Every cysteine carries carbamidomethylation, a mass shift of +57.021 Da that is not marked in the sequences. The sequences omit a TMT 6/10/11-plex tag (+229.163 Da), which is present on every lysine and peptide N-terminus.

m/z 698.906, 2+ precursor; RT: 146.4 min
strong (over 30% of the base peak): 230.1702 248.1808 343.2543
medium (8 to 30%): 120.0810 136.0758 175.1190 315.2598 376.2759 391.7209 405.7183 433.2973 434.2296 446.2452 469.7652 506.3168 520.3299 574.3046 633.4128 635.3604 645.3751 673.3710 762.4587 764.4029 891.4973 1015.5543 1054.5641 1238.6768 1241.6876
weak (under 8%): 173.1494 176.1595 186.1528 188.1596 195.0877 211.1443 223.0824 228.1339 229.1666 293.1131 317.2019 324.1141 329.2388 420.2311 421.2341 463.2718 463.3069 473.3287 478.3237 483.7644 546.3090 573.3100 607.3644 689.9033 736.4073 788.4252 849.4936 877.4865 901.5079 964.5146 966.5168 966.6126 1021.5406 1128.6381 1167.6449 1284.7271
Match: LYEQ[+0.9840]LSGK
Match probability: 99%
Chemical formula: C58[13C]8H107N11[15N]2O19
Share of listed intensity explained: 50%
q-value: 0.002
Species: Homo sapiens
Observed mass: 1395.797 Da
Residues whose order the peaks leave open: none
Peak identities: 230.1702 [cleaved tag]; 343.2543 [b1]; 764.4029 [b4]; 376.2759 [y1]; 520.3299 [y3]; 433.2973 [y2]; 1054.5641 [y7]; 315.2598 [a1]; 762.4587 [y5]; 633.4128 [y4]; 635.3604 [b3]; 136.0758 [Y immonium]; 506.3168 [b2]; 891.4973 [y6]; 877.4865 [b5]; 736.4073 [a4]; 964.5146 [b6]; 849.4936 [a5]; 478.3237 [a2]; 607.3644 [a3]; 1021.5406 [b7]; 689.9033 [precursor-H2O(2+)]

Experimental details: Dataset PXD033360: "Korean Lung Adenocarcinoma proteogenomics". The biological material was derived from Homo sapiens. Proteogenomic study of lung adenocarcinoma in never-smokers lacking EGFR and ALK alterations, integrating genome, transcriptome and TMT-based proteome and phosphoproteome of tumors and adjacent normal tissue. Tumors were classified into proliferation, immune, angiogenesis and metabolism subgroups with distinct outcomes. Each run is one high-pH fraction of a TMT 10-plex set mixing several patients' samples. Conditions of this sample: material: lung tissue; clinical group: never-smoker lung adenocarcinoma without EGFR or ALK alteration; extract: tryptic peptides, high-pH reversed-phase fraction, global proteome; fraction: 18. Enzyme used for proteolysis: trypsin. The instrument in this experiment was Q Exactive; ions were fragmented by HCD.